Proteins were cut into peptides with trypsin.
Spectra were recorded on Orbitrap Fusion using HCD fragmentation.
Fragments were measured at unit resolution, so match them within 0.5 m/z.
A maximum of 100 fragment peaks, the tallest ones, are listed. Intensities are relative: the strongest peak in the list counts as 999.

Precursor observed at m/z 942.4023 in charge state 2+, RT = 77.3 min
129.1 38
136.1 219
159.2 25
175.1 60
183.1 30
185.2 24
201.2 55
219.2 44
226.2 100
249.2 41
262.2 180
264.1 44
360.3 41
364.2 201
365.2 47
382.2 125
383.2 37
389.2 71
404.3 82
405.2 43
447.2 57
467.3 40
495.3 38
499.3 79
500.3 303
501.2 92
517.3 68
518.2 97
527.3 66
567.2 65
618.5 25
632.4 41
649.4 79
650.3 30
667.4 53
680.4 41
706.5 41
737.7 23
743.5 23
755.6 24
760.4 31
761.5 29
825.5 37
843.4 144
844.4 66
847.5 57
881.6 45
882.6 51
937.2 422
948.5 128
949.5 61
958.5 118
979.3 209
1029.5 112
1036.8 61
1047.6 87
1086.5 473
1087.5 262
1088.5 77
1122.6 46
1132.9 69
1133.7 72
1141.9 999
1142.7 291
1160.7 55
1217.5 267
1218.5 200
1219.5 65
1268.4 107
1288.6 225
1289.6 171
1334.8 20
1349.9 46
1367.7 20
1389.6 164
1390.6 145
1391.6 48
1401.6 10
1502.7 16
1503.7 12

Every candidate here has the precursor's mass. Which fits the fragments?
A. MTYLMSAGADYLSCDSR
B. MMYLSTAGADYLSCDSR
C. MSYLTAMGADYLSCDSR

Answer: C

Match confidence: almost certain
Peak labels: 136.1 imm Y; 175.1 y1; 201.2 b2-H2O; 219.2 b2; 262.2 y2; 364.2 b3-H2O; 382.2 b3; 383.2 b3+i; 467.3 a4; 495.3 b4; 567.2 y5; 649.4 b6-H2O; 667.4 b6; 680.4 y6; 843.4 y7; 844.4 y7+i; 958.5 y8; 1029.5 y9; 1086.5 y10; 1087.5 y10+i; 1217.5 y11; 1218.5 y11+i; 1288.6 y12; 1289.6 y12+i; 1389.6 y13; 1390.6 y13+i; 1502.7 y14; 1503.7 y14+i